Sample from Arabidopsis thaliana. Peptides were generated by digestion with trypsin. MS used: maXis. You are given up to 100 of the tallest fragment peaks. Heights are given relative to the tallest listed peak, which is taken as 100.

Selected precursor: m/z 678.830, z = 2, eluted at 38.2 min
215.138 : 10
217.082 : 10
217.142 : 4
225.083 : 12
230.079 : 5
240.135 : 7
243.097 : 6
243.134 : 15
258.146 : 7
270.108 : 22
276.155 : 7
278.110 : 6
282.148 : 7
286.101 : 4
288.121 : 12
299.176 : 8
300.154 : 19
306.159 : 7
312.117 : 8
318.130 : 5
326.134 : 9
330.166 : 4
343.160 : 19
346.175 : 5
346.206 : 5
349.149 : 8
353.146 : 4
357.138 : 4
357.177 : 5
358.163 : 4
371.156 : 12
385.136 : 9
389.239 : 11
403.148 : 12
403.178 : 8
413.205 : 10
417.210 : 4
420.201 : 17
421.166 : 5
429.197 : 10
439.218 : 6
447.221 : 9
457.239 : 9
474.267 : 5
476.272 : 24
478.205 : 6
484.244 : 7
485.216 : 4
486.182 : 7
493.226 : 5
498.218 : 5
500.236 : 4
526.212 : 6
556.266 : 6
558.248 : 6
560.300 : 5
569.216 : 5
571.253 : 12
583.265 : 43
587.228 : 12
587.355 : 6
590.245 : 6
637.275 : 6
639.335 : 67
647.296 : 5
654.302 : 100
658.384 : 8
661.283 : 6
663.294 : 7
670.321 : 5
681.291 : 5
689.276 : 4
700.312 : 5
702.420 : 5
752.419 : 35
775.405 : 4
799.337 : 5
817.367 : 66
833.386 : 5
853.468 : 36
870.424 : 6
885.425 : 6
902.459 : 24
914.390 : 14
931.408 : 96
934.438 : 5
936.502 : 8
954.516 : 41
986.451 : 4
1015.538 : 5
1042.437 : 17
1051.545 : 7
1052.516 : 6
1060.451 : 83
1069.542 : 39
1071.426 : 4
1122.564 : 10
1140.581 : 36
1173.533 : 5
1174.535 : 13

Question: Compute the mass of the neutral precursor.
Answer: (m/z − 1.00728) × 2 = 1355.645 Da.

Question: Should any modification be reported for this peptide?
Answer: Yes. Modification entry: deamidation on N1.

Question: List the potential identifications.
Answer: {"N(deam)TADTTIYSIEK": "95%"}

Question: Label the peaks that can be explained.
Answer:
ion	m/z
b2+	217.082
y2-H2O+	258.146
b3-H2O+	270.108
y2+	276.155
b3+	288.121
internal DTT	318.130
internal SIE	330.166
b4-H2O+	385.136
y3+	389.239
b4+	403.148
y4+	476.272
b5-H2O+	486.182
internal YSIE	493.226
b6-H2O+	587.228
y5+	639.335
precursor-NH3++	670.321
b7-H2O+	700.312
y6+	752.419
y7+	853.468
y8-H2O+	936.502
y8+	954.516
y9-NH3+	1052.516
y9+	1069.542
y10-H2O+	1122.564
y10+	1140.581

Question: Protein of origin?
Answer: Heat shock 70 kDa protein 10, mitochondrial (HSP70-10, Q9LDZ0), residues 586 to 597; it is shared, with other genes numbering 5.